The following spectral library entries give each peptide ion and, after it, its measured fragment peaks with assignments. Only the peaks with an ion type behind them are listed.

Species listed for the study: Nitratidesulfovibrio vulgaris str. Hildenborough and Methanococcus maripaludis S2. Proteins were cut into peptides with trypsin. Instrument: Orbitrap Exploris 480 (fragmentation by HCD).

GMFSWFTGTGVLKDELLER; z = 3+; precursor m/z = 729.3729
mz:120.081 int:1000 imm. F
mz:789.434 int:821 y14^2
mz:715.899 int:507 y13^2
mz:925.991 int:484 y16^2
mz:882.475 int:370 y15^2
mz:1015.588 int:297 y8
mz:161.075 int:292 a2
mz:1000.027 int:256 y17^2 isotope
mz:665.379 int:231 y12^2
mz:159.092 int:223 imm. W
mz:189.070 int:206 b2
mz:774.402 int:192 y6
mz:999.533 int:190 y17^2
mz:1329.742 int:168 y12
mz:1171.674 int:149 y10
mz:274.120 int:145 internal SW
mz:1430.796 int:140 y13
mz:659.376 int:119 y5
mz:175.119 int:116 y1
mz:336.140 int:113 b3
mz:235.109 int:98 internal FS
Confidence: secure, 99%

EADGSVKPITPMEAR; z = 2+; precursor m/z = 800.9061
mz:914.479 int:1000 y8
mz:792.402 int:218 precursor-18^2 isotope
mz:1042.574 int:201 y9
mz:791.901 int:173 precursor-18^2
mz:442.158 int:144 b5-18
mz:643.352 int:115 y12^2
mz:541.226 int:101 b6-18
mz:603.294 int:97 y5
mz:246.157 int:96 y2
mz:460.169 int:85 b5
mz:521.791 int:77 y9^2
mz:704.343 int:72 y6
mz:559.237 int:53 b6
mz:1141.645 int:51 y10
mz:228.172 int:48 internal VK
mz:701.370 int:46 y13^2 isotope
mz:355.123 int:38 b4-18
mz:700.866 int:36 y13^2
mz:175.119 int:35 y1
mz:531.243 int:34 a6
mz:817.418 int:29 y7
mz:687.329 int:27 b7
mz:298.104 int:26 b3-18
mz:457.743 int:22 y8^2
mz:373.136 int:20 b4
mz:183.077 int:17 b2-18
Confidence: secure, 99%

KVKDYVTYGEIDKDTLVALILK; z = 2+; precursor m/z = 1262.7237
mz:1133.625 int:1000 b20^2 isotope
mz:1133.133 int:643 b20^2
mz:1190.170 int:605 y21-17^2
mz:1076.591 int:576 b19^2
mz:733.426 int:411 b6
mz:1189.669 int:374 b21^2
mz:1254.211 int:319 precursor-17^2
mz:997.545 int:316 b8
mz:1020.044 int:250 b18^2
mz:557.405 int:235 y5
mz:834.477 int:196 b7
mz:1527.902 int:195 y14
mz:1253.713 int:168 precursor-18^2
mz:1113.725 int:147 y10
mz:1792.023 int:146 y16
mz:129.102 int:145 y1-18
mz:373.281 int:133 y3
mz:634.358 int:129 b5
mz:486.365 int:126 y4
mz:1149.138 int:123 y20^2
mz:1027.576 int:117 y18^2
mz:1054.568 int:112 b9
mz:1411.707 int:110 b12
mz:471.294 int:109 b4
mz:984.518 int:102 b17^2
mz:1183.600 int:101 b10
mz:1296.684 int:98 b11
mz:1228.764 int:97 y11
mz:260.198 int:89 y2
mz:1690.968 int:85 y15
mz:870.613 int:83 y8
mz:453.285 int:80 b4-18
mz:356.268 int:72 b3
Confidence: secure, 99%

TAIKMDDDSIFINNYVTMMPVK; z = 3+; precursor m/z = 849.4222
mz:120.081 int:1000 imm. F
mz:343.236 int:710 y3
mz:1090.515 int:570 b10
mz:706.369 int:491 y6
mz:977.429 int:443 b9
mz:1196.588 int:432 y10
mz:474.276 int:322 y4
mz:959.419 int:318 b9-18
mz:1237.584 int:296 b11
mz:968.494 int:268 y8
mz:129.103 int:253 y1-18
mz:1082.539 int:211 y9
mz:147.113 int:185 y1
mz:233.166 int:184 internal IF-28
mz:1179.562 int:183 y10-17
mz:605.321 int:156 y5
mz:1072.497 int:156 b10-18
mz:1309.675 int:141 y11
mz:489.214 int:113 b9^2
mz:136.076 int:109 imm. Y
mz:890.409 int:108 b8
mz:197.129 int:107 internal PV
mz:488.256 int:99 internal IKMD
mz:1065.508 int:98 y9-17
mz:261.162 int:94 internal IF
mz:229.095 int:91 internal NN
Confidence: secure, 99%

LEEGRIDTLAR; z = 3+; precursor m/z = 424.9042
mz:580.309 int:1000 y10^2
mz:515.787 int:926 y9^2
mz:451.266 int:250 y8^2
mz:571.301 int:210 y10-18^2
mz:215.140 int:205 a2
mz:460.289 int:107 y4
mz:175.120 int:84 y1
mz:506.783 int:83 y9-18^2
mz:243.135 int:80 b2
mz:575.315 int:55 y5
mz:688.404 int:48 y6
mz:102.055 int:32 imm. E
mz:229.130 int:26 y2-17
mz:158.093 int:17 y1-17
mz:246.156 int:16 y2
mz:359.240 int:16 y3
mz:884.499 int:16 y8-17
mz:914.465 int:15 b8
mz:585.298 int:14 b5
mz:112.087 int:11 imm. R-17
Confidence: secure, 99%